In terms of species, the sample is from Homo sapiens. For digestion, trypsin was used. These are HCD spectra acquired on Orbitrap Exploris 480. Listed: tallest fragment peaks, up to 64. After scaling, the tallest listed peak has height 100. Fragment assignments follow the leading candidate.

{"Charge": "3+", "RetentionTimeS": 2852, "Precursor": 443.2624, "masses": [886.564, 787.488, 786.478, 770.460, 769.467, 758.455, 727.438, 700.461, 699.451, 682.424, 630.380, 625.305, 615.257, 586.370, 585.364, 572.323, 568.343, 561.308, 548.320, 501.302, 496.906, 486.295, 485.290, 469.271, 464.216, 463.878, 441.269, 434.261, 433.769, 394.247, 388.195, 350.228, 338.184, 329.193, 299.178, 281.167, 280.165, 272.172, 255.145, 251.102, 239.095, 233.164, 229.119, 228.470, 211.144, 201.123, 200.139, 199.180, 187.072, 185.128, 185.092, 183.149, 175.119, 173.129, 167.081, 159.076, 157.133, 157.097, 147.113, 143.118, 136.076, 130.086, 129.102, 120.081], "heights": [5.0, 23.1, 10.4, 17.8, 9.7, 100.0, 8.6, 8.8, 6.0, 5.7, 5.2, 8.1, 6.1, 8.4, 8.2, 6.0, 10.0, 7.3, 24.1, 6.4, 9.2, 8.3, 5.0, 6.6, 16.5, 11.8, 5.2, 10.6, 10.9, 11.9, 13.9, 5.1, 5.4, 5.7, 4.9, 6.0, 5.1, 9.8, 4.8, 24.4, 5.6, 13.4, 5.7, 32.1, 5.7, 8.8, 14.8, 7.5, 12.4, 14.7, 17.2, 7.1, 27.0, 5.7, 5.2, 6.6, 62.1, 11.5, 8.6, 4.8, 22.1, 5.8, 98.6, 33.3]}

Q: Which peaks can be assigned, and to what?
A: y(1)+ +R at 175.119; y(2)+ +Y at 338.184; y(4)+ +PI at 548.320; y(6)+ +PL at 758.455; y(10)++ at 572.323; b(2)+ +AL at 185.128; a(2)+ at 157.133; Y immonium at 136.076

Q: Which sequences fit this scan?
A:
#1 ALDAAKPLPIYR - 0.99

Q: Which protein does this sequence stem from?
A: Enhancer of polycomb homolog 2 (EPC2, Q52LR7), residues 10 to 21.